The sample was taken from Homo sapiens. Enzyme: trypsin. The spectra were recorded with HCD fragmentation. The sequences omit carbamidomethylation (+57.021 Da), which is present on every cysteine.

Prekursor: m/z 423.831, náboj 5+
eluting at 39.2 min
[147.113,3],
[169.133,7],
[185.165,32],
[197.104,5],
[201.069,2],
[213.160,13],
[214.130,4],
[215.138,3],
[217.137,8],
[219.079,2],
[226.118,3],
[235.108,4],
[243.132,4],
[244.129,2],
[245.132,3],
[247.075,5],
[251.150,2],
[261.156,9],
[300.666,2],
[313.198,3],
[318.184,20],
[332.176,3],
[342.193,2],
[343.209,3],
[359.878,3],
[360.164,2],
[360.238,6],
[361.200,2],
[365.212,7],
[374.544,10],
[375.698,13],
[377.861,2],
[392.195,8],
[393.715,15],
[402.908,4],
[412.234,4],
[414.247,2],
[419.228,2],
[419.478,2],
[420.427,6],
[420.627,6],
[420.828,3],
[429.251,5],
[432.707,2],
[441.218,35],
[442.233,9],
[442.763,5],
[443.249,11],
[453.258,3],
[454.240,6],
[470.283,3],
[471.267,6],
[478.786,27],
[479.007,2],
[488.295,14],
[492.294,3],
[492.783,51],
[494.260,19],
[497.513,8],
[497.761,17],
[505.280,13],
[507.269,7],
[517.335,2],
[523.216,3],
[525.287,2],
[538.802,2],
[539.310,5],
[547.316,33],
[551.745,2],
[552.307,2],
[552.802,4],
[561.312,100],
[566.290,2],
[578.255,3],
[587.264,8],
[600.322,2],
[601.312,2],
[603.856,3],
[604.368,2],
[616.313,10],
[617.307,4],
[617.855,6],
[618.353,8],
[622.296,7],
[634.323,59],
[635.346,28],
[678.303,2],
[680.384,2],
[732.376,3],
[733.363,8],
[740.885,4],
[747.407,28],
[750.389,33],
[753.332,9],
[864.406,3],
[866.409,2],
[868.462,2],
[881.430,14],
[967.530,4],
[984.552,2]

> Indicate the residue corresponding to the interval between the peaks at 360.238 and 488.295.
Difference 128.057, in line with glutamine (Q) (residue mass 128.059).

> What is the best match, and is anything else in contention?
GRVETSRVVHIMDFQRGK
Probability correct: 99%

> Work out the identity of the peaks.
mz,ion
147.11,y1
197.10,b2-NH3
214.13,b2
217.14,IM-CO internal
219.08,MD-CO internal
245.13,IM internal
247.08,MD internal
251.15,HI internal
313.20,b3
318.18,y5^2+
332.18,y8^3+
343.21,y3-NH3
360.24,y3
374.54,b10^3+
375.70,y6^2+
377.86,y9^3+
393.72,b7^2+
412.23,b11^3+
420.43,parent-NH3^5+
420.63,parent-NH3^5+ 13C
420.83,parent-NH3^5+ 13C2
432.71,y7-NH3^2+
441.22,y7^2+
443.25,b8^2+
470.28,y4-H2O
471.27,y4-NH3
488.30,y4
492.78,b9^2+
494.26,b13^3+
497.76,y8^2+
552.31,b10-H2O^2+
552.80,b10-NH3^2+
561.31,b10^2+
566.29,y9^2+
617.86,b11^2+
618.35,b11^2+ 13C
732.38,y6-H2O
733.36,y6-NH3
740.89,b13^2+
750.39,y6
864.41,y7-NH3
868.46,b8-NH3
881.43,y7
967.53,b9-NH3
984.55,b9

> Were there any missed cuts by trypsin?
3 skipped, after R2, R7 and R16.

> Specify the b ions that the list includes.
b2, b3, b7, b8, b9, b10, b11 and b13.

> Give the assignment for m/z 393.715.
That's b7^2+ at m/z 393.715, in other words the first 7 residues (GRVETSR), charge 2+.

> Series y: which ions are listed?
y1, y3, y4, y5, y6, y7, y8 and y9.